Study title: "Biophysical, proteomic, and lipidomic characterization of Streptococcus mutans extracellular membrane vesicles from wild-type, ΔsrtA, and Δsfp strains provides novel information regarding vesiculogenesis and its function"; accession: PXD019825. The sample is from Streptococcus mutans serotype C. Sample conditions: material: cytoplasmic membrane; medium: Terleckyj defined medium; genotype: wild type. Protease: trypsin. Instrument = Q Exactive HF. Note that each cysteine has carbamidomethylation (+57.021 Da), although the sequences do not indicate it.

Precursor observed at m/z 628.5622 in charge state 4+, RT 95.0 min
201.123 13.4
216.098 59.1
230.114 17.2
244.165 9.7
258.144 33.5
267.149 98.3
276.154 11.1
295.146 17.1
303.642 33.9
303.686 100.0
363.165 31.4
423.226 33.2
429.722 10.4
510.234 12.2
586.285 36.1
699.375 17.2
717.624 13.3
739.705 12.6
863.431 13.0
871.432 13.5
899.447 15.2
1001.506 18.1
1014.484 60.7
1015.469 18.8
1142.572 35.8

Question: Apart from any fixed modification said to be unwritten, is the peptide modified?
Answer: No reportable modification.

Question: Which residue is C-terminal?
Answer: Lysine (K)

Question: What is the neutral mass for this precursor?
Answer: 2510.220 Da; that is (m/z − 1.00728) times 4.

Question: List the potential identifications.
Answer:
1. FFSQFIKEDNIKDAELYFEK, 0.90

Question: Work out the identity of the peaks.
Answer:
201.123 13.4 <?>
216.098 59.1 <internal-SQ>
230.114 17.2 <?>
244.165 9.7 <?>
258.144 33.5 <y2-H2O>
267.149 98.3 <a2>
276.154 11.1 <y2>
295.146 17.1 <b2>
303.642 33.9 <?>
303.686 100.0 <?>
363.165 31.4 <internal-FSQ>
423.226 33.2 <y3>
429.722 10.4 <?>
510.234 12.2 <b4>
586.285 36.1 <y4>
699.375 17.2 <y5>
717.624 13.3 <?>
739.705 12.6 <y18^3>
863.431 13.0 <?>
871.432 13.5 <y14^2>
899.447 15.2 <y7>
1001.506 18.1 <y16^2>
1014.484 60.7 <y8>
1015.469 18.8 <?>
1142.572 35.8 <b9>

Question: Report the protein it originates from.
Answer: VTT domain-containing protein (IGS65_009030, A0AAX1K229), residues 101 to 120.